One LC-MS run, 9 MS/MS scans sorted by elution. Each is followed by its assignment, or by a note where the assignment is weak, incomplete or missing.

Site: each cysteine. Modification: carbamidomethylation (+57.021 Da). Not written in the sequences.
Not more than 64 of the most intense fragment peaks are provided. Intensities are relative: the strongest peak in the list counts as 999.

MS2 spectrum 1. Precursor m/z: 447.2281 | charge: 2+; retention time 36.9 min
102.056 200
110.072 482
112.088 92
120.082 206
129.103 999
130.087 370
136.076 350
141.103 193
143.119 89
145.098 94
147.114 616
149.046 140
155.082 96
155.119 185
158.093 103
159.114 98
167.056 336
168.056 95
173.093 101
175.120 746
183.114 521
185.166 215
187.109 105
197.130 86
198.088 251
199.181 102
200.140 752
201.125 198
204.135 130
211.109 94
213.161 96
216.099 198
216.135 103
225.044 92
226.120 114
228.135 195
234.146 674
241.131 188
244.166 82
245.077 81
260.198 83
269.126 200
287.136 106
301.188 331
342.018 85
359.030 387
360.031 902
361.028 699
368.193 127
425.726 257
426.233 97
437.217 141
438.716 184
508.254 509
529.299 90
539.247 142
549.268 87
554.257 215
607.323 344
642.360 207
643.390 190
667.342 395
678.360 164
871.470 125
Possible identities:
- GGTAVAFDR 90%
Annotated peaks:
- 112.088: R-NH3 immonium
- 120.082: F immonium
- 158.093: y1-NH3
- 175.120: y1
- 198.088: b3-H2O
- 216.099: b3
- 269.126: b4-H2O
- 287.136: b4
- 368.193: b5-H2O
- 437.217: y3
- 438.716: p-NH3^2+
- 508.254: y4
- 607.323: y5
- 678.360: y6

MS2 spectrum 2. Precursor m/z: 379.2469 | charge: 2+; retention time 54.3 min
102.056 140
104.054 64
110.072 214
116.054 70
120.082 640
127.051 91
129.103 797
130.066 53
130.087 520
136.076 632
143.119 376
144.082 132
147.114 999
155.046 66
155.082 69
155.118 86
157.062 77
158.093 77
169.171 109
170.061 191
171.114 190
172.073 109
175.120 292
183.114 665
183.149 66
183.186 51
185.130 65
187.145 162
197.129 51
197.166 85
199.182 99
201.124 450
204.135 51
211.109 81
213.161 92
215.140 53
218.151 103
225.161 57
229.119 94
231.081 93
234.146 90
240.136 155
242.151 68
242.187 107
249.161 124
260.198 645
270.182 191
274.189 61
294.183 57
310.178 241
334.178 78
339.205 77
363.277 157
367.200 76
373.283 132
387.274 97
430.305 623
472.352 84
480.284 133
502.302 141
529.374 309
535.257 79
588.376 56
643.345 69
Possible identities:
- EVVGLLK 90%
Annotated peaks:
- 102.056: a1
- 129.103: y1-H2O
- 130.087: y1-NH3
- 147.114: y1
- 201.124: a2
- 211.109: b2-H2O
- 229.119: b2
- 242.187: y2-H2O
- 260.198: y2
- 270.182: int. VGL
- 310.178: b3-H2O
- 367.200: b4-H2O
- 373.283: y3
- 430.305: y4
- 480.284: b5-H2O
- 529.374: y5

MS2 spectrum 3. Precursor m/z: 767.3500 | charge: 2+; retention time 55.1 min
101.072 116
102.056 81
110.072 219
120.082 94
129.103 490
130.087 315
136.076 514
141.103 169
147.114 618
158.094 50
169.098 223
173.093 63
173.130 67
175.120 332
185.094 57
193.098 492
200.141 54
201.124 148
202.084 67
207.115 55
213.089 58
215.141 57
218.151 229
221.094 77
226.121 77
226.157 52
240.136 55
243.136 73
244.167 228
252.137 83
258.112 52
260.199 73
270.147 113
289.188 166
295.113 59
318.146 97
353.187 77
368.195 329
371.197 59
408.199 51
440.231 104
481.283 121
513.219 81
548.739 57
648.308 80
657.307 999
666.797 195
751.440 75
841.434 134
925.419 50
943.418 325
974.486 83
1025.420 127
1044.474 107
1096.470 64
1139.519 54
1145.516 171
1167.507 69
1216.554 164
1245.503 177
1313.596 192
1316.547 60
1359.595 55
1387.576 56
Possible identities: no peptide assigned

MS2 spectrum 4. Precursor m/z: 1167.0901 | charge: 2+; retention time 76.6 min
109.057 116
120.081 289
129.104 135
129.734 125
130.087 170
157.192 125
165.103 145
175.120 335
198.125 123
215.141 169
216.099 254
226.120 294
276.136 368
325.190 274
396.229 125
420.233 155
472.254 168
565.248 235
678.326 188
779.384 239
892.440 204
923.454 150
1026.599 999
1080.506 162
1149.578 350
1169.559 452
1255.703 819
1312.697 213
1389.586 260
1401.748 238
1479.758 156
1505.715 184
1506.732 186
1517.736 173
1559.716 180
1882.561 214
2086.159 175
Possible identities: not identified

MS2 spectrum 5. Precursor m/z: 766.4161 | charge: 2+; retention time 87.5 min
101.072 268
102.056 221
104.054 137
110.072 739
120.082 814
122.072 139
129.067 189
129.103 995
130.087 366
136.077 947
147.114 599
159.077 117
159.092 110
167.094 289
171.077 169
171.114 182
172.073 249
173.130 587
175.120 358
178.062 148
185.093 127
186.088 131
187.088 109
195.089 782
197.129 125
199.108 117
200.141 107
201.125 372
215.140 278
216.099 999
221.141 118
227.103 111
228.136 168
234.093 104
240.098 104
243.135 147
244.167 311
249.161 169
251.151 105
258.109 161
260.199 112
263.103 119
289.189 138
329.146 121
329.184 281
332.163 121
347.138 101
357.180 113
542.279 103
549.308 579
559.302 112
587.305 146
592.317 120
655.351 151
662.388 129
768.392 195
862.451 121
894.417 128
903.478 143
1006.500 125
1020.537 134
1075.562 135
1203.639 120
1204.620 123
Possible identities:
- TNIYQIHIPYAAK 55%
- something unlisted 45%
Annotated peaks:
- 101.072: Q immonium
- 110.072: H immonium
- 129.103: y1-H2O
- 130.087: y1-NH3
- 136.077: Y immonium
- 147.114: y1
- 200.141: y2-H2O
- 201.125: y2-NH3
- 216.099: b2
- 289.189: y3
- 329.184: b3
- 332.163: int. PYA
- 542.279: int. YQIH
- 549.308: y5
- 662.388: y6

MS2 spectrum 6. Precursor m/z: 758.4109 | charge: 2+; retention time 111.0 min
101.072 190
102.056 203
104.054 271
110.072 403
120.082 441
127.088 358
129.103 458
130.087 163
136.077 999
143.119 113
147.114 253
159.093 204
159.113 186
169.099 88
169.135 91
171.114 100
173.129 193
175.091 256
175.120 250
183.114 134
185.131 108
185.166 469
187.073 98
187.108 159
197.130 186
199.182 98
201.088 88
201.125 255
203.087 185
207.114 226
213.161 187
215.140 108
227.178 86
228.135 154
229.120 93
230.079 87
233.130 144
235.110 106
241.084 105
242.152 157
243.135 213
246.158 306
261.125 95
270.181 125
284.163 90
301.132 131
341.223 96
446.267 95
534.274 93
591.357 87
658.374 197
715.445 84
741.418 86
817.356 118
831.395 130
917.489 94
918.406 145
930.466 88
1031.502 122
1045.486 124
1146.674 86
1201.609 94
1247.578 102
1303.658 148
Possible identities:
- LVNDMEVIQIVDK 35%
- something unlisted 65%
Annotated peaks:
- 101.072: Q immonium
- 102.056: E immonium
- 104.054: M immonium
- 129.103: y1-H2O
- 130.087: y1-NH3
- 147.114: y1
- 185.166: a2
- 213.161: b2
- 715.445: y6
- 1303.658: y11

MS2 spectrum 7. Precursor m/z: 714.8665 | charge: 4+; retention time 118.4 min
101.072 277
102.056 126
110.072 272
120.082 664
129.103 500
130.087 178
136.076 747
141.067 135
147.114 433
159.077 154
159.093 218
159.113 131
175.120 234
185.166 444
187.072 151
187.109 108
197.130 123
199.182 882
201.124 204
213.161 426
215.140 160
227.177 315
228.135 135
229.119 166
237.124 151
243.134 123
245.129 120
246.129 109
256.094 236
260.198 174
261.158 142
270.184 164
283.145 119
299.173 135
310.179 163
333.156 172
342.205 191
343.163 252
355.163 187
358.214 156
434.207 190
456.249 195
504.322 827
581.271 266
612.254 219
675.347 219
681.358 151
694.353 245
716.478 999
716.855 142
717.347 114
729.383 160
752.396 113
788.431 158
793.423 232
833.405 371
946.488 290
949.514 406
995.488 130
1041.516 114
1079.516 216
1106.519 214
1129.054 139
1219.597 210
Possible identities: unidentified

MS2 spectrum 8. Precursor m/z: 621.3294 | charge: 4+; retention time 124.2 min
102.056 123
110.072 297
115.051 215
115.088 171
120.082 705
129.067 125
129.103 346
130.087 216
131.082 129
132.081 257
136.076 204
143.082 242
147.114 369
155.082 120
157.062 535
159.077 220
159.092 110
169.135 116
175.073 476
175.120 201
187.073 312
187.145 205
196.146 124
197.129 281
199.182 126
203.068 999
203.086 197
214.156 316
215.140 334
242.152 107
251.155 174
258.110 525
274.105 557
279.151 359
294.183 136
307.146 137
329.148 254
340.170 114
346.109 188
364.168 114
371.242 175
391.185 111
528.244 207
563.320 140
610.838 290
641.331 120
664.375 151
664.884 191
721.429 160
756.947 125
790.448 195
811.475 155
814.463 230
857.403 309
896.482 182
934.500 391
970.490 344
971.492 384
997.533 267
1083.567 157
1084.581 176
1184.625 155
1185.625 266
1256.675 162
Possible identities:
- QAINNLQSTVAGFGFVNDVNVFK 30%
- NNKPVGELSFGLHFMPTIEPVR 5%
- something unlisted 65%
Annotated peaks under the best match:
- 120.082: F immonium
- 129.103: y1-H2O
- 130.087: y1-NH3
- 147.114: y1
- 197.129: y3^2+
- 294.183: y2
- 934.500: y8
- 970.490: b9
- 971.492: b9 isotope

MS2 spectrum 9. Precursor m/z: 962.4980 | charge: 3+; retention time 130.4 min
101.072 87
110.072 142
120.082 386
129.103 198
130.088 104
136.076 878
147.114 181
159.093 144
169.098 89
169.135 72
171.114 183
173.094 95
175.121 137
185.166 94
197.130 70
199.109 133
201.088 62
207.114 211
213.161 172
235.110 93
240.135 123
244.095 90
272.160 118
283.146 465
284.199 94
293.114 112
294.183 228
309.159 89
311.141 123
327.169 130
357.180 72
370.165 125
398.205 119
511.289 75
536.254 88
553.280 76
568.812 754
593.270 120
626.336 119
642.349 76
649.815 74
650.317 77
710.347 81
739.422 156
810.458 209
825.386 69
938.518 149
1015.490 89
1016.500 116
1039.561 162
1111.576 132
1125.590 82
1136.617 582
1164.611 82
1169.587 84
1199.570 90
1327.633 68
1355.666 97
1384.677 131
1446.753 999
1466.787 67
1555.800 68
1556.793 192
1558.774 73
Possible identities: no reliable match

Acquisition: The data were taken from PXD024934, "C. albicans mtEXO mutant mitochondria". Sample origin: Candida albicans. Conditions of this sample: material: isolated mitochondria; extract: FASP trypsin digest. Peptides were produced with trypsin as the protease. How were the spectra acquired? On LTQ Orbitrap Elite, using HCD.